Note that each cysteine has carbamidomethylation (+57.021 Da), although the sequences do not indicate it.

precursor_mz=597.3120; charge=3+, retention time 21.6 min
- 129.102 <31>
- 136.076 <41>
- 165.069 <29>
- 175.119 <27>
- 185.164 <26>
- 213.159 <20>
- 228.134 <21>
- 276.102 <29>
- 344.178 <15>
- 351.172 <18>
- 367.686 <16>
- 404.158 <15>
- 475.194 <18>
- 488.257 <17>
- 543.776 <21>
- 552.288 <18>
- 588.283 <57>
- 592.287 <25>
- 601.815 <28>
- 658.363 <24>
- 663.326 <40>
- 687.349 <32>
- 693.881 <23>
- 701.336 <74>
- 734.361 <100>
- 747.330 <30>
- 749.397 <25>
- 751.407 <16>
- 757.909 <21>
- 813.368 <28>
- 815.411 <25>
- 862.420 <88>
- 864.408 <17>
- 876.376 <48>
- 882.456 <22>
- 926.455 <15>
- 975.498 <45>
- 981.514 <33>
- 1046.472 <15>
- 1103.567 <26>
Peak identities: y1 at 175.12; y4 at 592.29; y5 at 663.33; y6 at 734.36; y6(2+) at 367.69; y7 at 862.42; y8 at 975.50; y8(2+) at 488.26; y9 at 1103.57; y9(2+) at 552.29; y10(2+) at 601.82; y11(2+) at 658.36; y12(2+) at 693.88; y13(2+) at 757.91; b2 at 276.10; b3 at 404.16; b4 at 475.19; b5 at 588.28; b6 at 687.35; b7 at 815.41; y9-NH3(2+) at 543.78; y13-NH3(2+) at 749.40; b7-CH4SO at 751.41; int(LV-CO) at 185.16; int(LV) at 213.16; int(VQ) at 228.13
Best match: M(ox)QQALVQLQAACEKR 90%
PTMs: oxidation on M1
Chemical formula: C73H128N24O24S2
Calculated monoisotopic mass: 1788.8975 Da
Explained intensity: 66%
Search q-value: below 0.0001
Protein: Angiomotin (AMOT, Q4VCS5)
Protein positions: 606-620
Neutral mass: 1788.914 Da
Order not shown by the fragments: M1-Q2, C12-K14

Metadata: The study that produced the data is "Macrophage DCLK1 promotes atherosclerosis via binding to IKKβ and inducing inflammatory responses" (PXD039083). Sample species: Homo sapiens. Recorded for this sample: strain: HEK293T; material: cell lysate immunoprecipitate; genotype: Flag-DCLK1 overexpression; extract: co-immunoprecipitation. The proteins had been digested by trypsin. Instrument = Q Exactive Plus; fragmentation = HCD.